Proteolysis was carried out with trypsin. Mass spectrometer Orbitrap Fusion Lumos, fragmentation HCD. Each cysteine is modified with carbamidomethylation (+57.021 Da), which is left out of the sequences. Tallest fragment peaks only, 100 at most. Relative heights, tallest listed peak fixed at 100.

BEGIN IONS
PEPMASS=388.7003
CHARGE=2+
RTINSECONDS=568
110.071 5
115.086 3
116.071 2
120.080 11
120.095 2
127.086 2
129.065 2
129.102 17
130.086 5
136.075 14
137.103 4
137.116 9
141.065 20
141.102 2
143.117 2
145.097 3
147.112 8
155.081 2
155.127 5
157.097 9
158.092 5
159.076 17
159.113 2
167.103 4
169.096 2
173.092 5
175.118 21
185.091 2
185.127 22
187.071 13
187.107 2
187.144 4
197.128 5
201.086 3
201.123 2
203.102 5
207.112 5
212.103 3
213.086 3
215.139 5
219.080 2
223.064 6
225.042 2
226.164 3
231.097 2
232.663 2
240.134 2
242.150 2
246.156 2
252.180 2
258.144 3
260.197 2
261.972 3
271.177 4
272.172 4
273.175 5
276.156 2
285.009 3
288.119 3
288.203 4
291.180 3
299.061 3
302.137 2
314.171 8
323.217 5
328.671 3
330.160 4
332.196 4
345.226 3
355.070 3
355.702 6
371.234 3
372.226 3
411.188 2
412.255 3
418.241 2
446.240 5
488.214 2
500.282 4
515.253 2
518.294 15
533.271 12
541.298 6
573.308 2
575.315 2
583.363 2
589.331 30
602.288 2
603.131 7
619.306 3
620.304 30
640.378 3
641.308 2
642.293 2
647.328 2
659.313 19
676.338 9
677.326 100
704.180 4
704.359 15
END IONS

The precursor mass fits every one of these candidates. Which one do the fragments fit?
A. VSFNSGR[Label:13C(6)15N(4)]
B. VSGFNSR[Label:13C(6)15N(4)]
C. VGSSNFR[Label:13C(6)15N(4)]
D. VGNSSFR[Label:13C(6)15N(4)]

C.

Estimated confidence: 99%
Interpreted peaks: 120.080 [imm(F)], 129.102 [a2], 157.097 [b2], 185.127 [y1], 330.160 [y6-H2O(2+)], 332.196 [y2], 446.240 [y3], 515.253 [y4-H2O], 533.271 [y4], 602.288 [y5-H2O], 620.304 [y5], 659.313 [y6-H2O], 677.326 [y6]